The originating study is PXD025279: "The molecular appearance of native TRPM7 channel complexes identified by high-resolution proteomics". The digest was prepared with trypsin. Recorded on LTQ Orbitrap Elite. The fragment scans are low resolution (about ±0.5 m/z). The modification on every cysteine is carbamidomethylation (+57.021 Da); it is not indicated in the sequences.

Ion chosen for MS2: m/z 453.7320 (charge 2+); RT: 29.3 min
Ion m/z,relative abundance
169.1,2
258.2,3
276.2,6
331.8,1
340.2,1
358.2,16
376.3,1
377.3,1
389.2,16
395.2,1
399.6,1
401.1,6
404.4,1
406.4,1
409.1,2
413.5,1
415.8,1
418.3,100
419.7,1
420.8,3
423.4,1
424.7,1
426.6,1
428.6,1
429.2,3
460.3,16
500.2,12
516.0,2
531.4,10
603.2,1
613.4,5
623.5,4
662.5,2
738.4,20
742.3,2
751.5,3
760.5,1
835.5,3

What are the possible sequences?
* APDS(+27.99)YVVK	fairly high

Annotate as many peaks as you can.
y7^2	418.3
y5	623.5
y6	738.4
b7-H2O	742.3
b7	760.5
y7	835.5

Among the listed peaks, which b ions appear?
b7.

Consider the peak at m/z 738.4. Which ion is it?
It is y6 at m/z 738.4: the last 6 residues (DSYVVK), charge 1+.

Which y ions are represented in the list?
y5, y6 and y7.

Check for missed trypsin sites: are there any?
No missed cleavages.